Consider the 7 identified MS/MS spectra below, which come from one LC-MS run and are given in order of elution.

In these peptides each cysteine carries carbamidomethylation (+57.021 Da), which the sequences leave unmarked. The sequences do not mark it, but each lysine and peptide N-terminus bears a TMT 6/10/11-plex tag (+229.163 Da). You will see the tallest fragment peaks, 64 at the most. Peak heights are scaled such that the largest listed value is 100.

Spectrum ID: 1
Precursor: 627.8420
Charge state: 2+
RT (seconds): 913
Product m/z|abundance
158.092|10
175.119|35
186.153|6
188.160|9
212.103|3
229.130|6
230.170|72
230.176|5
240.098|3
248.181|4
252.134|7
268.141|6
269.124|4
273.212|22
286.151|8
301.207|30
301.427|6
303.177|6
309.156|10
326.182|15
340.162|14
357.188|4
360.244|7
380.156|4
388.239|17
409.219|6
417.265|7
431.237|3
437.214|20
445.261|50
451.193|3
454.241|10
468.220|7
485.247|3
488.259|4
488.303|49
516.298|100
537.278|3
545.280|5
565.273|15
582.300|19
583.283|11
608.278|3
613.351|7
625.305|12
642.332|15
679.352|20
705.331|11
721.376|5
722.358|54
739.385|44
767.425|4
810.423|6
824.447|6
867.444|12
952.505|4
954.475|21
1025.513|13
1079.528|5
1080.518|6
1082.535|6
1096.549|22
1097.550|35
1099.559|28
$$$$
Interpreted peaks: 175.119 (y1); 303.177 (y2); 431.237 (y3); 488.259 (y4); 545.280 (y5); 642.332 (y6); 739.385 (y7); 810.423 (y8); 867.444 (y9); 954.475 (y10); 301.207 (b1); 388.239 (b2); 445.261 (b3); 516.298 (b4); 613.351 (b5); 767.425 (b7); 824.447 (b8); 952.505 (b9); 158.092 (y1-17); 286.151 (y2-17); 625.305 (y6-17); 722.358 (y7-17); 273.212 (a1); 360.244 (a2); 417.265 (a3); 488.303 (a4); 212.103 (internal-PGG); 252.134 (internal-PPG); 309.156 (internal-PPGG); 340.162 (internal-PGGQ); 437.214 (internal-PPGGQ); 468.220 (internal-PGGQQ); 565.273 (internal-PPGGQQ); 230.170 (intact tag)
Putative IDs:
1. ASGAPPGGQQR | 0.99

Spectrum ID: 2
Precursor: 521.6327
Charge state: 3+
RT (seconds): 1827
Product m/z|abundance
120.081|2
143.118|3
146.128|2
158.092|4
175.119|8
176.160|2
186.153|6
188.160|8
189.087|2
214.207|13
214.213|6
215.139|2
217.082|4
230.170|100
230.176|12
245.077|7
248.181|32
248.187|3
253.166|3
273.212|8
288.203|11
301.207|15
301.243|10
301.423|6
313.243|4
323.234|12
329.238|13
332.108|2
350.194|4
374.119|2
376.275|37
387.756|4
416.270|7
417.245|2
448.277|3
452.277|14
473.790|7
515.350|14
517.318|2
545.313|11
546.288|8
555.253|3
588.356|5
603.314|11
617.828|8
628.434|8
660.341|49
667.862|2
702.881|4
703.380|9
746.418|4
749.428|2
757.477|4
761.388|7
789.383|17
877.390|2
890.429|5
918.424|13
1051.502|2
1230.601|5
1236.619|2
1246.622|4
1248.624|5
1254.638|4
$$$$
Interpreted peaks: 376.275 (y1); 323.234 (y3^2); 387.756 (y4^2); 452.277 (y5^2); 617.828 (y8^2); 329.238 (b1); 416.270 (b2); 545.313 (b3); 660.341 (b4); 789.383 (b5); 918.424 (b6); 515.350 (y2-17); 628.434 (y3-17); 757.477 (y4-17); 301.243 (a1); 517.318 (a3); 761.388 (a5); 890.429 (a6); 332.108 (internal-SED); 374.119 (internal-EDE); 230.170 (intact tag)
Putative IDs:
1. VSEDEELRK | 0.99

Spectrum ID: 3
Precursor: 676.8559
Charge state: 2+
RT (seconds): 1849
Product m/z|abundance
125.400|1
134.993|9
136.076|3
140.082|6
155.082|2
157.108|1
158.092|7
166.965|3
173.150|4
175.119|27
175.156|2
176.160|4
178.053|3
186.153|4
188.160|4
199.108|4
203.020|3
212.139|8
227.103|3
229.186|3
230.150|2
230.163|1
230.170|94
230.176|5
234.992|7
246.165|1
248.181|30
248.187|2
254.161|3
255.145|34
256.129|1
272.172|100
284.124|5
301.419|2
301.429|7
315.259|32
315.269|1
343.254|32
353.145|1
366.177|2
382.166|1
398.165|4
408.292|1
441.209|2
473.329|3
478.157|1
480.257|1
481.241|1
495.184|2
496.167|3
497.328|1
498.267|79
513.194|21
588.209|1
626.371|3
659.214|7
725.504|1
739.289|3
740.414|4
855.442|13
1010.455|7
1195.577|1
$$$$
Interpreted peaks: 175.119 (y1); 272.172 (y2); 498.267 (y4); 1010.455 (y9); 343.254 (b1); 497.328 (b3); 626.371 (b4); 740.414 (b5); 855.442 (b6); 157.108 (y1-18); 158.092 (y1-17); 254.161 (y2-18); 255.145 (y2-17); 480.257 (y4-18); 481.241 (y4-17); 315.259 (a1); 155.082 (internal-PG); 199.108 (internal-PE-28); 227.103 (internal-PE); 284.124 (internal-PGE); 398.165 (internal-PGEN); 513.194 (internal-PGEND); 230.170 (intact tag)
Putative IDs:
1. LPGENDPEPR | 0.99

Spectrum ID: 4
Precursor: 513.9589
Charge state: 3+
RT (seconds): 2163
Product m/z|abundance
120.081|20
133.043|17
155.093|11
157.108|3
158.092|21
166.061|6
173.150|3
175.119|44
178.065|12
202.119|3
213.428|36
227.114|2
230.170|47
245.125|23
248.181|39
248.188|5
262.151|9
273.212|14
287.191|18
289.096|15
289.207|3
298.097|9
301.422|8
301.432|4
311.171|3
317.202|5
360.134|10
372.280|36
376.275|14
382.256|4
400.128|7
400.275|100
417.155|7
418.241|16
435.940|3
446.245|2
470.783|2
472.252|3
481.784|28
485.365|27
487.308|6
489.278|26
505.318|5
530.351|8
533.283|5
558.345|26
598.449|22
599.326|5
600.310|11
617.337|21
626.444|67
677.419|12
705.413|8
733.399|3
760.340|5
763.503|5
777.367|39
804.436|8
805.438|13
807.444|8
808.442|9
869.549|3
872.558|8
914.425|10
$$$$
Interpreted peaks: 175.119 (y1); 262.151 (y2); 418.241 (y4); 489.278 (y5); 617.337 (y6); 777.367 (y7); 914.425 (y8); 287.191 (b1); 400.275 (b2); 626.444 (b4); 763.503 (b5); 382.256 (b5^2); 157.108 (y1-18); 158.092 (y1-17); 245.125 (y2-17); 472.252 (y5-17); 599.326 (y6-18); 600.310 (y6-17); 760.340 (y7-17); 372.280 (a2); 485.365 (a3); 598.449 (a4); 289.096 (internal-CQ); 298.097 (internal-HC); 360.134 (internal-CQA); 417.155 (internal-CQAG); 133.043 (imm C(cam)); 230.170 (intact tag)
Putative IDs:
1. GLLIHCQAGVSR | 0.99

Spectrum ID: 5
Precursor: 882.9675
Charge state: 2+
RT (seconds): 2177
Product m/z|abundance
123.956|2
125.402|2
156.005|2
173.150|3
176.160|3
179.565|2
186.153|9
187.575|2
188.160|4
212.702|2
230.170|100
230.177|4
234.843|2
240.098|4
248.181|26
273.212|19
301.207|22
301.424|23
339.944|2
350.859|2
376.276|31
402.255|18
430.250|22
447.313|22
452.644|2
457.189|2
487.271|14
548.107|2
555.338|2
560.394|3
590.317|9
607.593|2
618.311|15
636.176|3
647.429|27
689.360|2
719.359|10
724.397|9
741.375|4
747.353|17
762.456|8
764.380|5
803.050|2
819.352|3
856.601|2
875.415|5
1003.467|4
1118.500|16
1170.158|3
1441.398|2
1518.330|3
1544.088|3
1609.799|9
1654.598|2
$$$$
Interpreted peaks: 376.276 (y1); 447.313 (y2); 560.394 (y3); 647.429 (y4); 762.456 (y5); 301.207 (b1); 430.250 (b2); 487.271 (b3); 618.311 (b4); 747.353 (b5); 875.415 (b6); 1003.467 (b7); 1118.500 (b8); 273.212 (a1); 402.255 (a2); 590.317 (a4); 719.359 (a5); 230.170 (intact tag)
Putative IDs:
1. AEGMEQQDSLAK | 0.99

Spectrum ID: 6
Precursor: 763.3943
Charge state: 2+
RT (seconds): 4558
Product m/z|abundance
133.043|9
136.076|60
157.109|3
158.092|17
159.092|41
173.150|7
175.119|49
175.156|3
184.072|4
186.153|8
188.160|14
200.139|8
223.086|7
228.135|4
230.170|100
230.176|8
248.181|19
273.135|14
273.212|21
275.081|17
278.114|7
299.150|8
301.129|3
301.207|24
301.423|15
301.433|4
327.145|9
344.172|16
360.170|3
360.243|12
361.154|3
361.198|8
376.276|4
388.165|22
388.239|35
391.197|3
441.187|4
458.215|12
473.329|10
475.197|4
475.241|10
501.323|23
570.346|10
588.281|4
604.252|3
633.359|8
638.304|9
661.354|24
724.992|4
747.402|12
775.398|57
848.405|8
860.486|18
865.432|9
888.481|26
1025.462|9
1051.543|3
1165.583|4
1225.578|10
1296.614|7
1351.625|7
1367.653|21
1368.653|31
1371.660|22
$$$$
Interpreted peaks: 175.119 (y1); 361.198 (y2); 475.241 (y3); 638.304 (y4); 865.432 (y6); 1025.462 (y7); 1225.578 (y9); 301.207 (b1); 388.239 (b2); 501.323 (b3); 661.354 (b4); 775.398 (b5); 888.481 (b6); 1051.543 (b7); 1165.583 (b8); 157.109 (y1-18); 158.092 (y1-17); 344.172 (y2-17); 458.215 (y3-17); 848.405 (y6-17); 273.212 (a1); 360.243 (a2); 473.329 (a3); 633.359 (a4); 747.402 (a5); 860.486 (a6); 200.139 (internal-NL-28); 228.135 (internal-NL); 273.135 (internal-NW-28); 275.081 (internal-CN); 278.114 (internal-YN); 301.129 (internal-NW); 361.154 (internal-SLC); 388.165 (internal-LCN); 391.197 (internal-NLY); 475.197 (internal-SLCN); 133.043 (imm C(cam)); 136.076 (imm Y); 159.092 (imm W); 230.170 (intact tag)
Putative IDs:
1. ASLCNLYNWR | 0.99

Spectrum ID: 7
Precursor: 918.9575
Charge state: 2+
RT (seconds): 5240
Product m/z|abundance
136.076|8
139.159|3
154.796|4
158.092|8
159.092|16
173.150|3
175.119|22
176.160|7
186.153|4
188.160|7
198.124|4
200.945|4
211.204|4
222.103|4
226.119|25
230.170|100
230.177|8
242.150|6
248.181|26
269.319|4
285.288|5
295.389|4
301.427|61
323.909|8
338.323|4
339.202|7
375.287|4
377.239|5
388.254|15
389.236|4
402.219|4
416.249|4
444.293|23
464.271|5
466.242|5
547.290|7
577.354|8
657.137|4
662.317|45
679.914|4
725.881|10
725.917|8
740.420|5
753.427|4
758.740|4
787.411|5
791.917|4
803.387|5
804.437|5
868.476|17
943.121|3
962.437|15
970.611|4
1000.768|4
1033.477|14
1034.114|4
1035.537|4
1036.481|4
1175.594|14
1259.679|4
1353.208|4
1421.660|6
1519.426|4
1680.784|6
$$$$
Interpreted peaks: 175.119 (y1); 466.242 (y3); 804.437 (y6); 1175.594 (y9); 1421.660 (y11); 416.249 (b1); 547.290 (b2); 662.317 (b3); 962.437 (b5); 1033.477 (b6); 158.092 (y1-17); 787.411 (y6-17); 388.254 (a1); 339.202 (internal-PQI); 136.076 (imm Y); 159.092 (imm W); 230.170 (intact tag)
Putative IDs:
1. WMDWNAPQIQYR | 0.99

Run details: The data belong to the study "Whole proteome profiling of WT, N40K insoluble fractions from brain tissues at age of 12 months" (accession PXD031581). Organism of origin: Mus musculus. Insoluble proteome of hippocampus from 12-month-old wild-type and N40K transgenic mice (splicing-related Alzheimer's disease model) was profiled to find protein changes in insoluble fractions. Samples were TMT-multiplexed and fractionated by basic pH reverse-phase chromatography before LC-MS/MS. Conditions of this sample: run type: fraction series; material: hippocampus; time: 12 months of age; extract: RIPA-insoluble fraction (8 M urea, 2% SDS); tmt mix: wild type and N40K transgenic; fraction: 25. Digestion: trypsin. Note that the data were acquired on Q Exactive HF with HCD fragmentation.